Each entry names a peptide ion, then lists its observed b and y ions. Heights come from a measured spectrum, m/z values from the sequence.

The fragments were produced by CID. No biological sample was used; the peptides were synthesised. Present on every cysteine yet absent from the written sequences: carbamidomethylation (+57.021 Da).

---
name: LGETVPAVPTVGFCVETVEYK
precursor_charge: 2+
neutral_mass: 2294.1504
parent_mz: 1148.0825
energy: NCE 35
mz: [401.203, 439.219, 500.271, 538.287, 597.324, 616.287, 639.335, 665.821, 668.361, 716.345, 764.871, 767.430, 768.377, 814.405, 849.924, 864.483, 867.446, 898.450, 947.985, 965.530, 998.508, 1027.476, 1064.599, 1091.540, 1121.620, 1174.545, 1231.566, 1268.688, 1330.635, 1428.719, 1431.682, 1527.788, 1528.735, 1627.804, 1656.830, 1698.841, 1757.878, 1795.894, 1856.946, 1894.962, 1985.989, 1996.010]
intensity: [1, 1, 8, 1, 1, 1, 1, 1, 3, 1, 5, 8, 5, 1, 1, 1, 1, 37, 2, 1, 1, 3, 4, 1, 1, 1, 15, 1, 2, 1, 1, 1, 100, 5, 1, 1, 1, 49, 1, 1, 1, 1]
assignment: ["b4", "y3", "b5", "y4", "b6", "y10^2+", "y5", "y11^2+", "b7", "y12^2+", "y13^2+", "b8", "y6", "y14^2+", "y15^2+", "b9", "y7", "y16^2+", "y17^2+", "b10", "y18^2+", "y8", "b11", "y20^2+", "b12", "y9", "y10", "b13", "y11", "b14", "y12", "b15", "y13", "y14", "b16", "y15", "b17", "y16", "b18", "y17", "b19", "y18"]

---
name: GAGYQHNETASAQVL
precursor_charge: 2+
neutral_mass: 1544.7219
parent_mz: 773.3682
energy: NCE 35
mz: [231.170, 349.151, 359.229, 429.180, 430.266, 477.209, 515.223, 517.298, 535.267, 558.739, 588.335, 594.257, 599.297, 614.268, 658.287, 680.828, 689.383, 707.821, 728.311, 818.425, 857.354, 932.468, 958.401, 1029.438, 1069.527, 1116.470, 1187.508, 1197.586, 1315.566, 1360.649, 1414.635]
intensity: [1, 1, 3, 1, 1, 1, 1, 5, 1, 3, 2, 7, 1, 3, 86, 3, 11, 100, 2, 1, 7, 1, 6, 26, 1, 10, 16, 1, 7, 1, 1]
assignment: ["y2", "b4", "y3", "b8^2+", "y4", "b5", "b10^2+", "y5", "y10^2+", "b11^2+", "y6", "b12^2+", "y11^2+", "b6", "b13^2+", "y12^2+", "y7", "b14^2+", "b7", "y8", "b8", "y9", "b9", "b10", "y10", "b11", "b12", "y11", "b13", "y12", "b14"]

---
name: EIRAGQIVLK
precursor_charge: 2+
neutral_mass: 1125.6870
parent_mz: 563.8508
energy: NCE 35
mz: [243.134, 260.197, 264.150, 328.180, 359.265, 384.722, 399.235, 434.256, 442.787, 470.272, 472.349, 490.798, 499.329, 527.294, 600.408, 655.352, 657.429, 728.466, 768.436, 867.505, 884.568, 980.589, 997.652]
intensity: [1, 14, 1, 1, 5, 5, 2, 4, 2, 2, 2, 2, 100, 1, 1, 7, 2, 4, 22, 51, 1, 31, 1]
assignment: ["b2", "y2", "b5^2+", "b6^2+", "y3", "b7^2+", "b3", "b8^2+", "y8^2+", "b4", "y4", "b9^2+", "y9^2+", "b5", "y5", "b6", "y6", "y7", "b7", "b8", "y8", "b9", "y9"]

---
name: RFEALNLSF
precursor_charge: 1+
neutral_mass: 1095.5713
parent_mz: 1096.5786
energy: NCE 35
mz: [304.177, 433.219, 480.245, 504.257, 593.329, 617.341, 664.366, 731.383, 844.468, 931.500, 940.477]
intensity: [1, 58, 2, 11, 1, 22, 1, 50, 41, 100, 7]
assignment: ["b2", "b3", "y4", "b4", "y5", "b5", "y6", "b6", "b7", "b8", "y8"]

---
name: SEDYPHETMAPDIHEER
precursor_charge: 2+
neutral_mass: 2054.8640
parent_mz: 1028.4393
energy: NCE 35
mz: [304.162, 332.109, 433.204, 480.191, 495.172, 570.263, 581.229, 592.225, 599.780, 629.756, 664.301, 683.347, 687.269, 729.284, 732.830, 781.357, 798.374, 812.341, 858.326, 862.888, 876.862, 895.427, 920.402, 941.383, 959.374, 966.464, 1090.415, 1097.504, 1161.452, 1198.552, 1258.505, 1327.595, 1373.531, 1464.654, 1486.615, 1561.706, 1623.674, 1752.717, 1881.760]
intensity: [5, 4, 4, 1, 1, 17, 1, 1, 1, 1, 1, 62, 3, 12, 32, 60, 10, 5, 30, 32, 3, 100, 17, 7, 15, 58, 19, 27, 52, 70, 2, 36, 27, 15, 14, 11, 2, 9, 3]
assignment: ["y2", "b3", "y3", "b8^2+", "b4", "y4", "b10^2+", "b5", "y10^2+", "b11^2+", "y11^2+", "y5", "b12^2+", "b6", "y12^2+", "y13^2+", "y6", "b14^2+", "b7", "y14^2+", "b15^2+", "y7", "y15^2+", "b16^2+", "b8", "y8", "b9", "y9", "b10", "y10", "b11", "y11", "b12", "y12", "b13", "y13", "b14", "b15", "b16"]

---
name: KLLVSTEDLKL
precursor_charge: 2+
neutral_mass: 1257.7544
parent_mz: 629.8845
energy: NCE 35
mz: [242.186, 260.197, 271.189, 355.270, 373.281, 386.234, 403.219, 443.748, 452.753, 454.339, 488.308, 500.290, 509.295, 541.371, 564.337, 617.350, 642.419, 718.398, 771.461, 805.430, 886.488, 904.499, 999.572, 1017.583, 1127.667, 1130.667]
intensity: [14, 11, 1, 6, 39, 1, 1, 1, 1, 25, 5, 1, 1, 5, 6, 2, 2, 6, 7, 34, 100, 23, 81, 37, 3, 26]
assignment: ["b2", "y2", "b5^2+", "b3", "y3", "b7^2+", "y7^2+", "b8^2+", "y8^2+", "b4", "y4", "b9^2+", "y9^2+", "b5", "b10^2+", "y5", "b6", "y6", "b7", "y7", "b8", "y8", "b9", "y9", "b10", "y10"]

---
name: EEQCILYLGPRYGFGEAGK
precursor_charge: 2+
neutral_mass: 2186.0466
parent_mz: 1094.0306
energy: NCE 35
mz: [387.151, 404.214, 461.235, 541.275, 547.182, 608.304, 626.328, 660.266, 665.325, 680.340, 707.859, 764.401, 773.350, 790.382, 820.943, 828.389, 892.427, 936.413, 956.949, 984.490, 992.467, 1020.978, 1049.497, 1081.542, 1106.519, 1138.564, 1203.571, 1251.648, 1359.673, 1414.711, 1522.736, 1527.795, 1579.757, 1640.880, 1726.826, 1783.847, 1800.910, 1912.890, 1928.969, 1983.927]
intensity: [4, 1, 3, 1, 2, 2, 3, 4, 5, 1, 2, 2, 5, 1, 3, 6, 2, 10, 21, 3, 3, 3, 9, 18, 2, 100, 1, 43, 4, 44, 4, 25, 2, 5, 4, 1, 2, 6, 1, 3]
assignment: ["b3", "y4", "y5", "y10^2+", "b4", "y6", "y12^2+", "b5", "y7", "b11^2+", "y13^2+", "y14^2+", "b6", "b13^2+", "y15^2+", "y8", "b15^2+", "b7", "b16^2+", "y9", "b17^2+", "b18^2+", "b8", "y10", "b9", "y11", "b10", "y12", "b11", "y13", "b12", "y14", "b13", "y15", "b14", "b15", "y16", "b16", "y17", "b17"]

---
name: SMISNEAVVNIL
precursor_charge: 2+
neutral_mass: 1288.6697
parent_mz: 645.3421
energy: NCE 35
mz: [219.080, 245.186, 332.164, 359.229, 458.297, 557.366, 628.403, 662.281, 733.319, 757.445, 832.387, 871.488, 931.455, 958.520, 1045.498, 1071.604, 1158.582, 1202.645]
intensity: [16, 37, 6, 20, 32, 39, 100, 8, 11, 9, 20, 3, 23, 11, 65, 4, 27, 1]
assignment: ["b2", "y2", "b3", "y3", "y4", "y5", "y6", "b6", "b7", "y7", "b8", "y8", "b9", "y9", "b10", "y10", "b11", "y11"]

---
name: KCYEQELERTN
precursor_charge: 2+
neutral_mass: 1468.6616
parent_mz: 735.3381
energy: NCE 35
mz: [234.108, 289.133, 355.152, 390.210, 445.222, 452.196, 476.216, 519.252, 540.737, 581.239, 591.275, 618.788, 632.336, 669.311, 671.291, 709.297, 761.379, 838.340, 889.437, 951.424, 1018.480, 1080.467, 1181.543, 1236.568, 1337.615, 1341.574]
intensity: [2, 14, 2, 34, 1, 6, 1, 43, 2, 22, 4, 62, 56, 89, 34, 14, 39, 23, 63, 22, 50, 39, 100, 4, 1, 99]
assignment: ["y2", "b2", "b5^2+", "y3", "y7^2+", "b3", "b7^2+", "y4", "b8^2+", "b4", "y9^2+", "b9^2+", "y5", "b10^2+", "y10^2+", "b5", "y6", "b6", "y7", "b7", "y8", "b8", "y9", "b9", "b10", "y10"]